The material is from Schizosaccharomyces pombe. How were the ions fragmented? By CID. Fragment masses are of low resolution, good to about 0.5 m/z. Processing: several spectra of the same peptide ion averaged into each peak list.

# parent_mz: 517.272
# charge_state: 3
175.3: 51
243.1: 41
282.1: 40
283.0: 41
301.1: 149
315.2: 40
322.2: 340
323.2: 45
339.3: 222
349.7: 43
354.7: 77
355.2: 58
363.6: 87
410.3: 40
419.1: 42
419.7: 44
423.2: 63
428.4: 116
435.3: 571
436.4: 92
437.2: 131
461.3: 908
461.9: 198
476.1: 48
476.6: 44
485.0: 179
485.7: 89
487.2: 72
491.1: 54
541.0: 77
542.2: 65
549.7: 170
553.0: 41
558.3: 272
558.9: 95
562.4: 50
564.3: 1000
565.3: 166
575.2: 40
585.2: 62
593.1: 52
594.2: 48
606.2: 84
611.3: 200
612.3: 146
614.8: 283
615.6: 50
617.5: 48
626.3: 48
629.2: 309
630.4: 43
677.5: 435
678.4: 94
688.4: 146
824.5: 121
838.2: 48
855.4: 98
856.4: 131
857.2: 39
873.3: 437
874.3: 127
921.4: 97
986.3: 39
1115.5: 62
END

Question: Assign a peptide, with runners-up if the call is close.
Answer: QAVENSPFLEIFR - almost certain, 99%

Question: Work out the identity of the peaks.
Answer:
- 175.3: y1
- 322.2: y2
- 435.3: y3
- 564.3: y4
- 677.5: y5
- 339.3: y5++
- 824.5: y6
- 921.4: y7
- 461.3: y7++
- 626.3: y10++
- 629.2: b6
- 315.2: b6++
- 363.6: b7++
- 873.3: b8
- 437.2: b8++
- 1115.5: b10
- 558.3: b10++
- 614.8: b11++
- 688.4: b12++
- 282.1: b3-NH3
- 410.3: b4-H2O
- 611.3: b6-H2O
- 354.7: b7-H2O++
- 855.4: b8-H2O
- 856.4: b8-NH3
- 485.0: b9-H2O++
- 428.4: b4 or b8-H2O++
- 436.4: y3 isotope
- 565.3: y4 isotope
- 678.4: y5 isotope
- 874.3: b8 isotope

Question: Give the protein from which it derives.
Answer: Heat shock protein 90 homolog (swo1, P41887), residues 475 to 487.

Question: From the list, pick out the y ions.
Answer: y1, y2, y3, y4, y5, y6, y7 and y10.

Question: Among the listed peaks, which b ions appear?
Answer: b6, b7, b8, b10, b11 and b12.